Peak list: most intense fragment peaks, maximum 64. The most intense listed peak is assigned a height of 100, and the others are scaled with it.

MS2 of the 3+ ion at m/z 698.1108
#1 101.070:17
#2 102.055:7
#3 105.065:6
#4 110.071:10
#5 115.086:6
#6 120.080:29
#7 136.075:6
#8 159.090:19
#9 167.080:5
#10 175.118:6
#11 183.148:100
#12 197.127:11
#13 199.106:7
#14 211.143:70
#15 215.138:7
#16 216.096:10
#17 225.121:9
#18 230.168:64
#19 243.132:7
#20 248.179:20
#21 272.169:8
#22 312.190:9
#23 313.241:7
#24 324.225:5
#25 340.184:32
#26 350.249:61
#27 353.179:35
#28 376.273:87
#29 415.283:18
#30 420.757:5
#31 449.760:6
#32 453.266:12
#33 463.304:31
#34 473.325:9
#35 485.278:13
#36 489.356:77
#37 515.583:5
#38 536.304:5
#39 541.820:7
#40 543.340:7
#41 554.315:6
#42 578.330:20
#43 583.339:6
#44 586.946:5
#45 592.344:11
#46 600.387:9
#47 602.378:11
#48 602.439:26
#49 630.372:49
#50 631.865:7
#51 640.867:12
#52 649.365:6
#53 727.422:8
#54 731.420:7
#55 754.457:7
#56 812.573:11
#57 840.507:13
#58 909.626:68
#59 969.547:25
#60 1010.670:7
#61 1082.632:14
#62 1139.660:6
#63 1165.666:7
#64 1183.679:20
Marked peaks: [(101.07, "imm. Q"), (102.06, "imm. E"), (183.15, "int PI-CO"), (197.13, "int LT-H2O"), (199.11, "int TP"), (211.14, "int PI"), (215.14, "int LT"), (216.10, "b2"), (225.12, "int IE-H2O"), (230.17, "whole tag"), (243.13, "int IE"), (312.19, "int LTP"), (324.23, "int LPL"), (340.18, "int PIE"), (350.25, "y4++"), (376.27, "y1"), (415.28, "int GK[TMT6plex]"), (420.76, "b6++"), (453.27, "int PIEL"), (485.28, "b7++"), (489.36, "y2"), (541.82, "b8++"), (543.34, "int QGK[TMT6plex]"), (554.32, "int PIELT"), (583.34, "b9-H2O++"), (592.34, "b9++"), (602.38, "a4"), (602.44, "y3"), (630.37, "b4"), (631.87, "b10-H2O++"), (640.87, "b10++"), (727.42, "b5"), (812.57, "y5"), (840.51, "b6"), (909.63, "y6"), (969.55, "b7"), (1010.67, "y7"), (1082.63, "b8"), (1165.67, "b9-H2O"), (1183.68, "b9")]
First choice: SQGK[TMT6plex]PIELTPLPLLK[TMT6plex]
Probability: 99%
Modified residues: a TMT 6/10/11-plex tag on K4 and a TMT 6/10/11-plex tag on K15 | Theoretical neutral mass: 2091.3073 Da | Precursor mass error: +1.6 ppm | Explained intensity: 78% | Backbone bonds with an ion: 12 of 14 | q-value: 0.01 | Residues the ladder does not order: S1-Q2, G3-K4

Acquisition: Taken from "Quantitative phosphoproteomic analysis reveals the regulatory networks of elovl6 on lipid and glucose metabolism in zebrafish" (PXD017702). Source organism: Danio rerio. Sample details: material: liver; extract: IMAC phosphopeptide enrichment; tmt mix: wild type and elovl6 knockout livers. The digest was prepared with trypsin. Fragmentation by HCD; spectra measured on Q Exactive Plus.